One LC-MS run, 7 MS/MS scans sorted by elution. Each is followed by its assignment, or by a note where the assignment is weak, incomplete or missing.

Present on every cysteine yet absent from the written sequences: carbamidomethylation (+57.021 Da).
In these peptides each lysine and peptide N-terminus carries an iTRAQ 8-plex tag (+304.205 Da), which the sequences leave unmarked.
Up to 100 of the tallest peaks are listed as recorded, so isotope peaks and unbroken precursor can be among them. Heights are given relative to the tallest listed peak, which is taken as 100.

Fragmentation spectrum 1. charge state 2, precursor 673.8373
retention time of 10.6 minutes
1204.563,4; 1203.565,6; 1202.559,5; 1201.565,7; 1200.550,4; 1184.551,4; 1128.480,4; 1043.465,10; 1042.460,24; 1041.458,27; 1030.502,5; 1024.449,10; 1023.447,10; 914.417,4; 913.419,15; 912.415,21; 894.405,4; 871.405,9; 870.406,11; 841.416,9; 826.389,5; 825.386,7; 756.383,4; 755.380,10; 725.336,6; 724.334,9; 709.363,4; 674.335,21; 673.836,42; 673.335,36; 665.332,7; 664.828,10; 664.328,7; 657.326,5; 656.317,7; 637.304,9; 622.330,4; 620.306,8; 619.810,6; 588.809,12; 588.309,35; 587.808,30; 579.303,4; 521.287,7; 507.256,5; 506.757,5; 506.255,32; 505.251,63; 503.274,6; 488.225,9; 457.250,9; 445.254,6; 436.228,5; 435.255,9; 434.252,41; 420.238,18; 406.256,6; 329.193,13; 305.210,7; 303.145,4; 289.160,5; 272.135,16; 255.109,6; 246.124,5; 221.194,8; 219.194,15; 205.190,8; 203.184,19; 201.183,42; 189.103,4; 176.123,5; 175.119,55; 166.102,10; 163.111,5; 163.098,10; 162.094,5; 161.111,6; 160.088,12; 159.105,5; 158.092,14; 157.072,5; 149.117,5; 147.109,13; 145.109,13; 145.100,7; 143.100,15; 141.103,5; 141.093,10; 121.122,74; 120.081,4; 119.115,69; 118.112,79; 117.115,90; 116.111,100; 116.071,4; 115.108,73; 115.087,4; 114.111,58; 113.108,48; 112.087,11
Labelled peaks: tag reporter (116.111), tag reporter (117.115), tag reporter (118.112), tag reporter (121.122), tag reporter (115.108), tag reporter (119.115), y4-H2O (505.251), tag reporter (114.111), y1 (175.119), tag reporter (113.108), p++ isotope (673.836), b1 (434.252), p++ (673.335), y4-H2O isotope (506.255), p++ 2nd isotope (674.335), y9 (912.415), y2-NH3 (272.135), y9 isotope (913.419), y1-NH3 (158.092), immonium R-NH3 (112.087), p-NH3++ (664.828), y7 (724.334), b1 isotope (435.255), y6 (637.304), b2 (521.287), whole tag (305.210), p-NH3++ isotope (665.332), p-H2O++ (664.328), y8 (825.386), a1 (406.256), y7 isotope (725.336), b2-H2O (503.274), y3 (436.228), y1 isotope (176.123), y8 isotope (826.389), y4-H2O 2nd isotope (507.256), y2 (289.160), y9-H2O (894.405), b3 (622.330), y9 2nd isotope (914.417), b4 (709.363)
Putative peptide: ESTSGGSFNR at M+1 99%

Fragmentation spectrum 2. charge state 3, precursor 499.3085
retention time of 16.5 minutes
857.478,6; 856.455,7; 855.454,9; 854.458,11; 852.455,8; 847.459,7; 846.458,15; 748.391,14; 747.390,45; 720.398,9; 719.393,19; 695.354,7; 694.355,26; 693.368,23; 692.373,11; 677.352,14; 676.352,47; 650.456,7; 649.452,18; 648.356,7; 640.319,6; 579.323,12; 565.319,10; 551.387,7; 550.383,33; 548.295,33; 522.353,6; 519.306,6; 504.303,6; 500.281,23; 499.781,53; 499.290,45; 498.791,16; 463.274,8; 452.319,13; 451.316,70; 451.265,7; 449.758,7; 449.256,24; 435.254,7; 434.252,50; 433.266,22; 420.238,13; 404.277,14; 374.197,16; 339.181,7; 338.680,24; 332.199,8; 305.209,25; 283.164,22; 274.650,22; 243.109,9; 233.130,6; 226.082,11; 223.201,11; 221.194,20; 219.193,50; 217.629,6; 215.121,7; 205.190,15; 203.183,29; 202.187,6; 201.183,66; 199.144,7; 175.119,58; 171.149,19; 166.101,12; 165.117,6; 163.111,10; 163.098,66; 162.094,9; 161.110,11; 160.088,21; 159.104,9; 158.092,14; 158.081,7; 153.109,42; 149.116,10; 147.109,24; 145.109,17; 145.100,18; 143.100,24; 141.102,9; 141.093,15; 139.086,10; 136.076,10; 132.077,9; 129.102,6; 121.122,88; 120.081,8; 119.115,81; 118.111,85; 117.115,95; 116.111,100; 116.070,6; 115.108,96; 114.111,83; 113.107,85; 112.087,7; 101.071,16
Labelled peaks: tag reporter (116.111), tag reporter (115.108), tag reporter (117.115), tag reporter (121.122), tag reporter (113.107), tag reporter (118.111), tag reporter (114.111), tag reporter (119.115), y1 (451.316), b1 (434.252), b3 (676.352), b4 (747.390), y2 (550.383), b2 (548.295), whole tag (305.209), a4 (719.393), y3 (649.452), immonium Q (101.071), b5 (846.458), b3 isotope (677.352), b4 isotope (748.391), y1 isotope (452.319), a4 isotope (720.398), b1 isotope (435.254), b5 isotope (847.459), y2 isotope (551.387), a3 (648.356), y3 isotope (650.456)
Putative peptide: ENQAVVVK at M+1 99%

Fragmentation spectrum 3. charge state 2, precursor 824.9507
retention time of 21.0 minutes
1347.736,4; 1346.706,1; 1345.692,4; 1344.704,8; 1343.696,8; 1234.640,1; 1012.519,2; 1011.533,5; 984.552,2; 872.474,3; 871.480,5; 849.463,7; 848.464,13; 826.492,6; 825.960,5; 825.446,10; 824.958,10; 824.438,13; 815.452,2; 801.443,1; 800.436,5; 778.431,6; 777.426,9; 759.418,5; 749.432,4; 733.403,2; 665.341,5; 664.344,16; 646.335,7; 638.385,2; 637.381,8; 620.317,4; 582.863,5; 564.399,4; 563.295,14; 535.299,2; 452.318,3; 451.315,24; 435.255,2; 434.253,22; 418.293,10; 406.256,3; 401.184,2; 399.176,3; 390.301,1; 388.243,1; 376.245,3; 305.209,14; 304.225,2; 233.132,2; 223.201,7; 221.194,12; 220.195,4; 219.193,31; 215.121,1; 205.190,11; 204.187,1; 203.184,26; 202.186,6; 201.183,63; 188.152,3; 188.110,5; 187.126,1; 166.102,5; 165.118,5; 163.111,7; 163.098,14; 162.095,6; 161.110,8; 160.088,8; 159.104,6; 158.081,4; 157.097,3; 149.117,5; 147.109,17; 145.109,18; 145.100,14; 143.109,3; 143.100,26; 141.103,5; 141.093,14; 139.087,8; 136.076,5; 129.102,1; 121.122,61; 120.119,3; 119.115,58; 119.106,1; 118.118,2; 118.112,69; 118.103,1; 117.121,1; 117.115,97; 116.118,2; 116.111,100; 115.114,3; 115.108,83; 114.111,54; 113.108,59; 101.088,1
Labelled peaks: tag reporter (116.111), tag reporter (117.115), tag reporter (115.108), tag reporter (118.112), tag reporter (121.122), tag reporter (113.108), tag reporter (119.115), tag reporter (114.111), y1 (451.315), b1 (434.253), b3 (664.344), b2 (563.295), whole tag (305.209), b5 (848.464), b4 (777.426), y3 (637.381), b3-H2O (646.335), b5 isotope (849.463), b4 isotope (778.431), y5 (871.480), b3 isotope (665.341), b6 (1011.533), immonium Y (136.076), b4-H2O (759.418), y4 (800.436), a4 (749.432), y1 isotope (452.318), tag reporter (115.114), tag reporter (120.119), a1 (406.256), tag reporter (118.118), tag reporter (116.118), b1 isotope (435.255), y3 isotope (638.385), a2 (535.299), p-H2O++ (815.452), y6 (984.552), tag reporter (117.121), y4 isotope (801.443), tag reporter (119.106), tag reporter (118.103)
Putative peptide: EETIAYGEK at M+1 99%

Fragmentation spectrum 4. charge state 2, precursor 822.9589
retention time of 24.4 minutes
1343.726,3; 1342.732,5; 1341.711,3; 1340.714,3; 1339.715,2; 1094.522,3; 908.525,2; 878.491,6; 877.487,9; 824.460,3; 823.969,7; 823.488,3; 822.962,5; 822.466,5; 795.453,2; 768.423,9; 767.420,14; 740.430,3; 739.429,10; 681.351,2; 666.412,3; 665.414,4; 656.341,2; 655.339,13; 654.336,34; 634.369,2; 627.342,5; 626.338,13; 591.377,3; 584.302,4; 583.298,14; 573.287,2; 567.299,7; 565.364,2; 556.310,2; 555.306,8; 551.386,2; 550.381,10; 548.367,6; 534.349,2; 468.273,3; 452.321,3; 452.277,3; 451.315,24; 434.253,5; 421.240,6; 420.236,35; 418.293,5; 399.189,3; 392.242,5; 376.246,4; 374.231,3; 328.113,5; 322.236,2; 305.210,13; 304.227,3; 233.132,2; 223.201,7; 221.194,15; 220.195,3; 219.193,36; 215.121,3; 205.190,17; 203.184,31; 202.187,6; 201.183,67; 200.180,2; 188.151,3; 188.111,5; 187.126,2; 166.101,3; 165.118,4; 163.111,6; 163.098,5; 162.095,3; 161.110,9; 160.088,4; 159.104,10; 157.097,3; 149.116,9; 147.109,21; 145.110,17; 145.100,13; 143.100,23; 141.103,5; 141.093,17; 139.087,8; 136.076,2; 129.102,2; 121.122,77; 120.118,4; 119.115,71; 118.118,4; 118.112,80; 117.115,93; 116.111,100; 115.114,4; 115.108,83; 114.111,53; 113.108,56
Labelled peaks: tag reporter (116.111), tag reporter (117.115), tag reporter (115.108), tag reporter (118.112), tag reporter (121.122), tag reporter (119.115), tag reporter (113.108), tag reporter (114.111), b1 (420.236), b3 (654.336), y1 (451.315), b2 (583.298), b4 (767.420), whole tag (305.210), a3 (626.338), b3 isotope (655.339), a4 (739.429), y2 (550.381), y5 (877.487), b4 isotope (768.423), a2 (555.306), b1 isotope (421.240), y5 isotope (878.491), internal-PDD (328.113), a1 (392.242), a3 isotope (627.342), tag reporter (118.118), tag reporter (120.118), y3 (665.414), tag reporter (115.114), b2 isotope (584.302), a4 isotope (740.430), y3 isotope (666.412), y1 isotope (452.321), b7 (1094.522), b3 2nd isotope (656.341), y2 isotope (551.386), immonium Y (136.076), a2 isotope (556.310)
Putative peptide: DYAIPDDVK at M+1 99%

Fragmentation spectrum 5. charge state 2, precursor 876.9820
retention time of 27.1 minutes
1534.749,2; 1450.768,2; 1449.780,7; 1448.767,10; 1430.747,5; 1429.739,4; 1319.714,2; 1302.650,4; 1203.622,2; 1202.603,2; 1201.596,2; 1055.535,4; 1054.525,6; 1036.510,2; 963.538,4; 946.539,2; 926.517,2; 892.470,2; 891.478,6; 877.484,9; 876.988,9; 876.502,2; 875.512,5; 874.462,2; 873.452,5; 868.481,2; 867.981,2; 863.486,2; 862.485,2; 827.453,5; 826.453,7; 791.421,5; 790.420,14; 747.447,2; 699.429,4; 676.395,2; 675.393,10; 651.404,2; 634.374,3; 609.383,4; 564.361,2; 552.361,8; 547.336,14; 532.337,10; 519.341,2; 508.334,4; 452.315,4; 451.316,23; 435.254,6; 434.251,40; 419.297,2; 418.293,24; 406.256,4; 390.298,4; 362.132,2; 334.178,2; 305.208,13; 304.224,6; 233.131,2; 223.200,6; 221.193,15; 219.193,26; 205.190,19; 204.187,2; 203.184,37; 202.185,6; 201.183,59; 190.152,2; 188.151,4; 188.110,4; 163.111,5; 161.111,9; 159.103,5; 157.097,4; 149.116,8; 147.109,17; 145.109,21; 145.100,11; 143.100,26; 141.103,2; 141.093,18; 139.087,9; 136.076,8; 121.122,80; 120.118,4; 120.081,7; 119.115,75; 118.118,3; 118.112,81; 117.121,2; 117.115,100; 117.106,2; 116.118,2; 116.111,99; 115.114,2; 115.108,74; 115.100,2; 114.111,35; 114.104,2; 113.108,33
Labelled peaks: tag reporter (117.115), tag reporter (116.111), tag reporter (118.112), tag reporter (121.122), tag reporter (119.115), tag reporter (115.108), b1 (434.251), tag reporter (114.111), tag reporter (113.108), y1 (451.316), b2 (547.336), b4 (790.420), whole tag (305.208), b3 (675.393), y2 (552.361), immonium Y (136.076), b5 (891.478), b1 isotope (435.254), b6 (1054.525), b4 isotope (791.421), b5-H2O (873.452), b6 isotope (1055.535), y5 (963.538), tag reporter (120.118), y1 isotope (452.315), y3 (699.429), a1 (406.256), b8 (1302.650), tag reporter (118.118), tag reporter (117.106), y8 (1319.714), b6-H2O (1036.510), b5-H2O isotope (874.462), tag reporter (115.114), tag reporter (116.118), p-H2O++ isotope (868.481), tag reporter (117.121), b7 (1201.596), b7 isotope (1202.603), b3 isotope (676.395), y4 isotope (863.486), tag reporter (114.104), a2 (519.341), p-H2O++ (867.981), y4 (862.485)
Putative peptide: ELQN(deam)TYFTK 98%

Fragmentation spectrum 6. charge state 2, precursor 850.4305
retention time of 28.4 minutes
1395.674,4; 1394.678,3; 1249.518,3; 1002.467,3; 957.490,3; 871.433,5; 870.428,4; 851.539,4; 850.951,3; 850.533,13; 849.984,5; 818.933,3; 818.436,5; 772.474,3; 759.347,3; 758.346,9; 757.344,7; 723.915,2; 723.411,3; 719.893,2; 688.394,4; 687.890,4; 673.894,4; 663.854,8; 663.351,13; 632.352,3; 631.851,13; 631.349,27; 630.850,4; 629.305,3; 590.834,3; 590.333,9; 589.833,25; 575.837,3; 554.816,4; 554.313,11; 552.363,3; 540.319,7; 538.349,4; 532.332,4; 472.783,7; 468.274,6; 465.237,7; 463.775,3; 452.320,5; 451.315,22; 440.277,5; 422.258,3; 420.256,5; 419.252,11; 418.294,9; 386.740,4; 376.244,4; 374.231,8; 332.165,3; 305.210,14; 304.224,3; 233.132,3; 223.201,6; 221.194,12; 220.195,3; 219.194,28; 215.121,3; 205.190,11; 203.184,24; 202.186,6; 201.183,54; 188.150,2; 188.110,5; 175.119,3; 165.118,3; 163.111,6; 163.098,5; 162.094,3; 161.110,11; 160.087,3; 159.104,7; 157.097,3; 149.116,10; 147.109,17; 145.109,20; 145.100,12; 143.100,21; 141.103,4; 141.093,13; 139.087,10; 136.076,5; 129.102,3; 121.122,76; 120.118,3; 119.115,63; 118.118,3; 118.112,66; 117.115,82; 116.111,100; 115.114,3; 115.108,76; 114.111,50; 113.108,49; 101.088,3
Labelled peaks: tag reporter (116.111), tag reporter (117.115), tag reporter (115.108), tag reporter (121.122), tag reporter (118.112), tag reporter (119.115), tag reporter (114.111), tag reporter (113.108), y1 (451.315), whole tag (305.210), b3 isotope (758.346), b1 (465.237), b3 (757.344), immonium Y (136.076), y1 isotope (452.320), b4 isotope (871.433), b4 (870.428), b3 2nd isotope (759.347), tag reporter (118.118), tag reporter (115.114), tag reporter (120.118)
Putative peptide: CYEIMMDK at M+2 80%

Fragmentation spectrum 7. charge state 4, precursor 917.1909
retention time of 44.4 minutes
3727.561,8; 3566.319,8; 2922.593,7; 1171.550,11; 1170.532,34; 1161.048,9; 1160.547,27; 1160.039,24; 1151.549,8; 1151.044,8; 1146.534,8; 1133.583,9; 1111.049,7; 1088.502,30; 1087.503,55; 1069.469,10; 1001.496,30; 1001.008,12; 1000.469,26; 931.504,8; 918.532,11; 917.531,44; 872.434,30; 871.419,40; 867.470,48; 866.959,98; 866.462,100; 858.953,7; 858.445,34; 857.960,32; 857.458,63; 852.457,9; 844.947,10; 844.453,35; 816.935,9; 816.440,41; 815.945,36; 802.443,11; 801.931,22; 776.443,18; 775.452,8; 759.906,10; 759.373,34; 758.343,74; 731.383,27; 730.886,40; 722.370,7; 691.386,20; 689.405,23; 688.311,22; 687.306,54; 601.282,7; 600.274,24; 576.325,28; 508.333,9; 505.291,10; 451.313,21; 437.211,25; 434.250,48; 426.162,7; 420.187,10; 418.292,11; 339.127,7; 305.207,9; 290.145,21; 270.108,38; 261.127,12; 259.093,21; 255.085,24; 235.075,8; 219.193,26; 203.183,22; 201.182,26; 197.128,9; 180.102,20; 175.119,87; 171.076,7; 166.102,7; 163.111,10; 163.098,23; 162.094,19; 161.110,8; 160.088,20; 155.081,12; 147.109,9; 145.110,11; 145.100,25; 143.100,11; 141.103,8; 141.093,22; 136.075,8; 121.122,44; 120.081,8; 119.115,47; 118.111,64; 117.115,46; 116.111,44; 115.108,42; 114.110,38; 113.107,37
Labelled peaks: b14++ (866.462), b14++ isotope (866.959), y1 (175.119), y6 (758.343), tag reporter (118.111), b14-H2O++ (857.458), y9 (1087.503), y5 (687.306), b1 (434.250), tag reporter (119.115), tag reporter (117.115), tag reporter (116.111), tag reporter (121.122), tag reporter (115.108), b13++ isotope (816.440), b11++ (730.886), y7 (871.419), tag reporter (114.110), internal-PGD (270.108), tag reporter (113.107), b13++ (815.945), y10-CH4SO (1170.532), b14-H2O++ isotope (857.960), y9 isotope (1088.502), b3 (576.325), b20++ isotope (1160.547), b11++ isotope (731.383), y8 (1000.469), y3 (437.211), b20++ (1160.039), y4 (600.274), b4 (689.405), y5 isotope (688.311), y2 (290.145), b5 (776.443), internal-LM(ox) (261.127), b17++ (1001.008), internal-PG (155.081), y3-NH3 (420.187), b2 (505.291), b20++ 2nd isotope (1161.048), b13++ 2nd isotope (816.935), b20-H2O++ (1151.044), immonium Y (136.075), internal-M(ox)S (235.075), b20-H2O++ isotope (1151.549), y4 isotope (601.282), b11-NH3++ (722.370), internal-YFD (426.162)
Putative peptide: EAALSIANDRN(deam)GITPGDCSALM(ox)SEIASYFDR 90%; EAALSIAN(deam)DRNGITPGDCSALM(ox)SEIASYFDR 5%

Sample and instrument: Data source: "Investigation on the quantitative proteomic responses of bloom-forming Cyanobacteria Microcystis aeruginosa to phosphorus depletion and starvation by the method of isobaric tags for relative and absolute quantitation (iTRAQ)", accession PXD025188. Biological source: Microcystis aeruginosa. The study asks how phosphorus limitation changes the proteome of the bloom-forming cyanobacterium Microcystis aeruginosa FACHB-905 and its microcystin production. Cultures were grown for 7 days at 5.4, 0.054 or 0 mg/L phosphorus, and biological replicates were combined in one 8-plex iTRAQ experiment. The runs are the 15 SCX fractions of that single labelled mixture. Recorded for this sample: strain: FACHB-905; material: cells; medium: BG-11 with varied phosphorus; time: 7 days; mixed conditions: phosphorus 5.4 mg/L (2 replicates), 0.054 mg/L (3 replicates), 0 mg/L (3 replicates); fraction: SCX fraction 7. The digest was prepared with trypsin. Spectra were acquired by HCD fragmentation; the instrument was Q Exactive HF.